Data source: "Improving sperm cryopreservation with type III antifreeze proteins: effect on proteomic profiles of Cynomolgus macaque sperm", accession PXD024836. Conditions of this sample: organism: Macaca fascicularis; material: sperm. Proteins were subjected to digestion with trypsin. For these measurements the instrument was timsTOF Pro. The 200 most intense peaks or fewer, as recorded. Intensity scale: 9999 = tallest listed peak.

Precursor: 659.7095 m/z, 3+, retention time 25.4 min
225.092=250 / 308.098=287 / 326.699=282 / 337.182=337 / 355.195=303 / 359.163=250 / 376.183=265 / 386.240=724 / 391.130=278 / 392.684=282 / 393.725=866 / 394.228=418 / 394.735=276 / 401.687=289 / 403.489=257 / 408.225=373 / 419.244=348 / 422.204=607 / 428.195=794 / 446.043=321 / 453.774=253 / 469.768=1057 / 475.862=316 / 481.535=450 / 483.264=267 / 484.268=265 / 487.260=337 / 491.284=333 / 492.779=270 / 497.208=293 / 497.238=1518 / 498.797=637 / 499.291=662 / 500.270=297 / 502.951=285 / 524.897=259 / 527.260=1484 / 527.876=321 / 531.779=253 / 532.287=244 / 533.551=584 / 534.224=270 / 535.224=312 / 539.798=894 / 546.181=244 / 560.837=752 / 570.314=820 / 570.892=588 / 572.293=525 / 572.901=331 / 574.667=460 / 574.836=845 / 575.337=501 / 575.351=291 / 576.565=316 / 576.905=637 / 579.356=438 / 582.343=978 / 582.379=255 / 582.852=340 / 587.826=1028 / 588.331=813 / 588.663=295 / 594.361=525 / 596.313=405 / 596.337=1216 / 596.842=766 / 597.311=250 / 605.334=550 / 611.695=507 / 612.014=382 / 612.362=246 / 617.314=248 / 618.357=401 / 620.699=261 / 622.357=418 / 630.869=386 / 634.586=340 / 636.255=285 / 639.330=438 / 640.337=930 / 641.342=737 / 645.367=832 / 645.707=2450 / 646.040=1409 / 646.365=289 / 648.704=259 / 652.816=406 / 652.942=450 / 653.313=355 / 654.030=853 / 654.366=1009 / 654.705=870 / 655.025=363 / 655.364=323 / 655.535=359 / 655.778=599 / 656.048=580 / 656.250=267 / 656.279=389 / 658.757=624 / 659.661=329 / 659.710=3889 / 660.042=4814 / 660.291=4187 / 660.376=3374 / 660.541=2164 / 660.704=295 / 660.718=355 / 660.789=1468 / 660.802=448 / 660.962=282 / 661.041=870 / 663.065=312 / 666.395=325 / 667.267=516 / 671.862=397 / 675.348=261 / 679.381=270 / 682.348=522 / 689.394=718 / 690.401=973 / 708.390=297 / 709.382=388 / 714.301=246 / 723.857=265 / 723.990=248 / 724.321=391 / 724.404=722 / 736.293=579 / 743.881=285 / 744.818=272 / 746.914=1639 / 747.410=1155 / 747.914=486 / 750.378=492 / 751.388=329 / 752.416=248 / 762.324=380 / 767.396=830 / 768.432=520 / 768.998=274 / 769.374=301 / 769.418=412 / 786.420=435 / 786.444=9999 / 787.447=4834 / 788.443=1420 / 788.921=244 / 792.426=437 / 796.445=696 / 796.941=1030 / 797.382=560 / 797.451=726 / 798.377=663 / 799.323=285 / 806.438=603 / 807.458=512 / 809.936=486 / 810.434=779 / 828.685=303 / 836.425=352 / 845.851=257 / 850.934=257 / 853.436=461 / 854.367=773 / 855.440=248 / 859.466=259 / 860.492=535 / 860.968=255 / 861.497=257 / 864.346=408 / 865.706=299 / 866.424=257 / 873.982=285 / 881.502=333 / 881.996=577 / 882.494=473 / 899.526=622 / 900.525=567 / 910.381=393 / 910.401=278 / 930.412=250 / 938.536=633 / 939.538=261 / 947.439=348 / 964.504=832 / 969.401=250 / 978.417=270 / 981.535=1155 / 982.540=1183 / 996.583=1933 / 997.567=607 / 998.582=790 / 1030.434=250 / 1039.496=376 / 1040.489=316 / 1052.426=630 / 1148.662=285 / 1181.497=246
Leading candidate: TLK(carb)VHSSGKPIPAC(cam)VVLK [75%]; else (carb)-TLKVHSSGKPIPAC(cam)VVLK [5%]
Observed mass: 1976.107 Da
Assigned peaks for the leading candidate:
b6^2+ 355.195
b3 386.240
y7^2+ 393.725
y7^2+ M+1 394.228
int. PAC(cam)V 428.195
y9^2+ 498.797
int. PAC(cam)VV 527.260
b10^2+ 539.798
b11-NH3^2+ 587.826
y16^3+ 588.331
y16^3+ M+1 588.663
a5 594.361
b11^2+ 596.337
b11^2+ M+1 596.842
b5-NH3 605.334
y5 618.357
b5 622.357
int. PAC(cam)VVL 640.337
int. PAC(cam)VVL M+1 641.342
precursor-NH3^3+ 654.030
precursor-NH3^3+ M+1 654.366
precursor-NH3^3+ M+2 654.705
precursor^3+ 659.710
precursor^3+ M+1 660.042
precursor^3+ M+2 660.376
b13-NH3^2+ 671.862
y6 689.394
b6 709.382
y14^2+ 746.914
y14^2+ M+1 747.410
y14^2+ M+2 747.914
y7-NH3 769.418
y7 786.444
y7 M+1 787.447
y7 M+2 788.443
y15^2+ 796.445
y15^2+ M+1 796.941
b15^2+ 809.936
b15^2+ M+1 810.434
b8-NH3 836.425
b8 853.436
b16^2+ 859.466
y16^2+ 881.996
y16^2+ M+1 882.494
y8 899.526
y8 M+1 900.525
y17^2+ 938.536
b9-NH3 964.504
b9 981.535
b9 M+1 982.540
y9 996.583